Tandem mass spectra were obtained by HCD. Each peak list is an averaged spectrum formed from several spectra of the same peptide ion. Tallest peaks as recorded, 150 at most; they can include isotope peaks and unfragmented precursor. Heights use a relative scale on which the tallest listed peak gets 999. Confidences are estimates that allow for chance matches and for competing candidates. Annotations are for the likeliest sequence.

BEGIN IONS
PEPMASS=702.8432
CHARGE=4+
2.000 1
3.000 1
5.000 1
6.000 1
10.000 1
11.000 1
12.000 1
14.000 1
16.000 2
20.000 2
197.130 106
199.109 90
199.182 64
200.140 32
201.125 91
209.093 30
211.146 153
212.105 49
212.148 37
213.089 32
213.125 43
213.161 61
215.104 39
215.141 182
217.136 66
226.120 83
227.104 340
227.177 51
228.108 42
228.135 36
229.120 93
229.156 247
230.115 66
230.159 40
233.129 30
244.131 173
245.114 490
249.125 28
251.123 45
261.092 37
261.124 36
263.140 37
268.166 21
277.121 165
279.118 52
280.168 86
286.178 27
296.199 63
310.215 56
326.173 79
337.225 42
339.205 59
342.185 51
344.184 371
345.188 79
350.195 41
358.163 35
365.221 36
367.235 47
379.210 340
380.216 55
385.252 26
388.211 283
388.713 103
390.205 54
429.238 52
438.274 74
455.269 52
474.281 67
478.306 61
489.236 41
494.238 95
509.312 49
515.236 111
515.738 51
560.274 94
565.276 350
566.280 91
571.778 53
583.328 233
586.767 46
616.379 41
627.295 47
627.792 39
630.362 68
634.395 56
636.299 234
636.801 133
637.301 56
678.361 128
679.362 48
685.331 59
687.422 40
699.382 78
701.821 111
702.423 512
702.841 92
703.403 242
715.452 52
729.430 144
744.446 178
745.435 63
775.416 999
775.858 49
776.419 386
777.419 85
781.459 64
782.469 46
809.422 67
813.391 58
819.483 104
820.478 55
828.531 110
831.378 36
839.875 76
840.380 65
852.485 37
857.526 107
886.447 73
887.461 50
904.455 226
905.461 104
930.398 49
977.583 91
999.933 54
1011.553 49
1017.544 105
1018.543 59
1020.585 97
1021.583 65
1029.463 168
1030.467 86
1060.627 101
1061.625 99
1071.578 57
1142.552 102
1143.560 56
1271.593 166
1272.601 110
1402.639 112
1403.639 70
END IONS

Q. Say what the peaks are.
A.
379.210 y3
494.238 y4
565.276 y5
678.361 y6
775.416 y7
388.211 y7^2+
904.455 y8
1017.544 y9
215.104 b2
685.331 b6
813.391 b7
1029.463 b9
515.236 b9^2+
1142.552 b10
571.778 b10^2+
1271.593 b11
636.299 b11^2+
1402.639 b12
839.875 b14^2+
886.447 y8-H2O
627.295 b11-H2O^2+
702.841 precursor^4+
358.163 internal DIE
390.205 internal FEL
380.216 y3 M+1
388.713 y7^2+ M+1
515.738 b9^2+ M+1
566.280 y5 M+1
627.792 b11-H2O^2+ M+1
636.801 b11^2+ M+1
637.301 b11^2+ M+2
679.362 y6 M+1
776.419 y7 M+1
777.419 y7 M+2
840.380 b14^2+ M+1
887.461 y8-H2O M+1
905.461 y8 M+1
1018.543 y9 M+1
1030.467 b9 M+1
1143.560 b10 M+1
1272.601 b11 M+1
1403.639 b12 M+1

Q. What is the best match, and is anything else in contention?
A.
#1 VDARQDQTDIEMFELLEPIADGFR (prob. 99%)

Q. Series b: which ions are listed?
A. b2, b6, b7, b9, b10, b11, b12 and b14.

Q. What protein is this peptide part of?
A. Catalase-peroxidase (katG, P13029), residues 557 to 580.